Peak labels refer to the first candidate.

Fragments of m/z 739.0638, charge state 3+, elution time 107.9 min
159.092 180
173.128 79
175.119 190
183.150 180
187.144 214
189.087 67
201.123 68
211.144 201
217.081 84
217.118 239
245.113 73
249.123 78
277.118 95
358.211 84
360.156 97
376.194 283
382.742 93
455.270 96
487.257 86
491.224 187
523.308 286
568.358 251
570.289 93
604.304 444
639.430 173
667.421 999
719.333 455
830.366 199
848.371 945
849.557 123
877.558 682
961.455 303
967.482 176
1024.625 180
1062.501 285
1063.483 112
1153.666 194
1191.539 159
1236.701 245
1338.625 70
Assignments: 175.119 [y1], 183.150 [PL-CO internal], 211.144 [PL internal], 249.123 [FE-CO internal], 277.118 [FE internal], 358.211 [PLF internal], 376.194 [y3], 382.742 [b7^2], 455.270 [b4], 487.257 [PLFE internal], 491.224 [y4], 568.358 [b5], 604.304 [y5], 639.430 [a6], 667.421 [b6], 719.333 [y6], 830.366 [y7-H2O], 848.371 [y7], 877.558 [b8], 961.455 [y8], 1024.625 [b9], 1062.501 [y9], 1153.666 [b10], 1191.539 [y10], 1236.701 [b11-H2O], 1338.625 [y11]
Best hit: ARVQIVPLFETIEDLDNSR [very high, 99%]
Modified residues: none
Molecular formula: C97H159N27O32
Calculated mass: 2214.1644 Da
Error: +2.3 ppm
Intensity explained: 79%
Protein's organism: Streptococcus mutans
Measured neutral mass: 2214.170 Da
Residues the ladder does not order: A1-Q4, N17-S18

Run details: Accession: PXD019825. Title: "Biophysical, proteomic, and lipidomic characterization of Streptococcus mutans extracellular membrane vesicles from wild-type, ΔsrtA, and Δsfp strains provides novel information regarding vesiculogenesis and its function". Sample: Streptococcus mutans serotype C. Recorded for this sample: material: cytoplasmic membrane; medium: Terleckyj defined medium; genotype: srtA deletion. Proteolysis was carried out with trypsin. Measured on Q Exactive HF.